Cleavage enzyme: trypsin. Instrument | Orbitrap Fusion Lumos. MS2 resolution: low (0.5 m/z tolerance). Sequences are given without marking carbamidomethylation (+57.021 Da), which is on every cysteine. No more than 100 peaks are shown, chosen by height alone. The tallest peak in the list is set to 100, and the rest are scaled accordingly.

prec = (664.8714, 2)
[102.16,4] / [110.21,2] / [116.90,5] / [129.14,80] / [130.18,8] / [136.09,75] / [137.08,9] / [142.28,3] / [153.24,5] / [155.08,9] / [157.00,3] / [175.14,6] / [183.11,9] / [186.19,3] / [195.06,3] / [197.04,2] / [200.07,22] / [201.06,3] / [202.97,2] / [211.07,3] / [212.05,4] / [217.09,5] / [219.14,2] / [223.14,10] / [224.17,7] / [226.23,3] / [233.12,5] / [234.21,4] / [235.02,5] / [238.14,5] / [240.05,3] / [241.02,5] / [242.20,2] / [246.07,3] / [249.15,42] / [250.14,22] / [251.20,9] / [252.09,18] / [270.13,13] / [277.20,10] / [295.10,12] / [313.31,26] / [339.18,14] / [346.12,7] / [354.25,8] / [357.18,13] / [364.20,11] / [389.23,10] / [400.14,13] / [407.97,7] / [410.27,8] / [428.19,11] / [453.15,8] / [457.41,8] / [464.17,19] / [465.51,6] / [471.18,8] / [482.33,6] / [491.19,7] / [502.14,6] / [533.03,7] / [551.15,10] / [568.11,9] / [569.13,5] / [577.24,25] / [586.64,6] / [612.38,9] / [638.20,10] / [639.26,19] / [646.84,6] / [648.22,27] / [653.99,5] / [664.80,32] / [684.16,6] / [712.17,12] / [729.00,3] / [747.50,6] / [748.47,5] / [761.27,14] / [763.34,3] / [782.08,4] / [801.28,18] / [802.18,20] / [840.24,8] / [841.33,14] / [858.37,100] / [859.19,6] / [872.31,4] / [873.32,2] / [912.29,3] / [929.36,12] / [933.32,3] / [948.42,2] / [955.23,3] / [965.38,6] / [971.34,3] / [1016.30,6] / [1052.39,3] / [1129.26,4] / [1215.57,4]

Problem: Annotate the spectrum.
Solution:
m/z 858.37: y9
m/z 129.14: y1-H2O
m/z 648.22: y7
m/z 577.24: y6
m/z 200.07: b2
m/z 841.33: y9-NH3
m/z 761.27: y8
m/z 400.14: b4
m/z 295.10: b3-H2O
m/z 929.36: y10
m/z 551.15: b6-NH3
m/z 389.23: y4
m/z 183.11: b2-NH3
m/z 471.18: b5
m/z 453.15: b5-H2O
m/z 502.14: y5-H2O
m/z 859.19: y9 M+1

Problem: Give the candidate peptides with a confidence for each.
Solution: AKLSAPLAGMGNAK
Match probability: 0.99

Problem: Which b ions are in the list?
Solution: b2, b4 and b5.

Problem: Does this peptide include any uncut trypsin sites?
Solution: It contains 1, located after K2.